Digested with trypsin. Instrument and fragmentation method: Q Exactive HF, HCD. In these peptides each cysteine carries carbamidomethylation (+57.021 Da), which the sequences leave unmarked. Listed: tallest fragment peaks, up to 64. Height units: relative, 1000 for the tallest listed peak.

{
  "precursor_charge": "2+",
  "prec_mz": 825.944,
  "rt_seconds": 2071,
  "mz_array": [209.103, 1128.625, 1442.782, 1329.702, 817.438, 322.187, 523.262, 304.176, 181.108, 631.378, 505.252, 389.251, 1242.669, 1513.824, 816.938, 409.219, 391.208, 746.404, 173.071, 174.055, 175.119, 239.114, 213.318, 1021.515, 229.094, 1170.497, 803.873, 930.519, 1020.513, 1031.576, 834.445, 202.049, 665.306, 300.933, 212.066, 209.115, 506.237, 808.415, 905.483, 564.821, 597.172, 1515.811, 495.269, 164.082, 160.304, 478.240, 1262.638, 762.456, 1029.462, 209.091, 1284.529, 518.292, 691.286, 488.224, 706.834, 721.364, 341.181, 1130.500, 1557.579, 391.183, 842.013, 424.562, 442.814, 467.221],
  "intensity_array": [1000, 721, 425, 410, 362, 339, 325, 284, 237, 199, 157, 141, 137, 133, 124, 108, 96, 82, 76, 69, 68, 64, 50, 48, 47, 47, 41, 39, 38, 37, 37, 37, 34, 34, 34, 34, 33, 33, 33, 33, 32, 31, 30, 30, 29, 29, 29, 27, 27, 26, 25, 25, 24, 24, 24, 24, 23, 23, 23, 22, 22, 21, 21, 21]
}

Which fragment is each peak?
y1 175.119, a2 181.108, b2 209.103, b3-18 304.176, b3 322.187, y2 389.251, b4-18 391.208, b4 409.219, a5 495.269, b5-18 505.252, b5-17 506.237, y3 518.292, b5 523.262, y9^2+ 564.821, y4 631.378, b7 721.364, y5 746.404, precursor-18^2+ 816.938, y6 817.438, b8 834.445, b9 905.483, y7 930.519, b10 1020.513, b10 13C 1021.515, y8 1031.576, y9 1128.625, y10 1242.669, b12 1262.638, y11 1329.702, y12 1442.782, y13 1513.824

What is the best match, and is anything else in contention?
HAISNPTLADIEK(+86.04)R (90%)